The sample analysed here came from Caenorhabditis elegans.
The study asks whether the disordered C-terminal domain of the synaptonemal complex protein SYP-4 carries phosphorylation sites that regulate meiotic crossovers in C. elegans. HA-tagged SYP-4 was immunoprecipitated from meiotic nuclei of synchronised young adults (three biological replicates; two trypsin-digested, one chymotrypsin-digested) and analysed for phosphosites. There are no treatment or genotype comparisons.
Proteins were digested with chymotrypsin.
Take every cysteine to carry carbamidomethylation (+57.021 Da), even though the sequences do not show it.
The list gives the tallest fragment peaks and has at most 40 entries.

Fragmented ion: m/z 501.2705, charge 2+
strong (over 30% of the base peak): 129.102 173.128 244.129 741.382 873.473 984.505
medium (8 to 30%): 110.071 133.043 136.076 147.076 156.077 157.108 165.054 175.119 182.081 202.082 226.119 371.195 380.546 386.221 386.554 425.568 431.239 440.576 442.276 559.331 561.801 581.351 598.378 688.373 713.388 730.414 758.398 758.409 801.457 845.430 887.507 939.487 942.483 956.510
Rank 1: RSVVRCPQ (99%)
Modified residues: only the fixed ones
Molecular formula: C40H72N16O12S
Backbone bonds with an ion: 6 of 7
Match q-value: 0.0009
Protein: Large ribosomal subunit protein eL13 (rpl-13, P91128)
Precursor neutral mass: 1000.526 Da
Stretches of unproven order: none
Ion assignments:
imm C(cam)	133.04
y1	147.08
y2-H2O	226.12
y2	244.13
b6-NH3++	371.20
b4	442.28
b5-NH3	581.35
b5	598.38
a6	730.41
b6-NH3	741.38
y6	758.40
b6	758.41
y7	845.43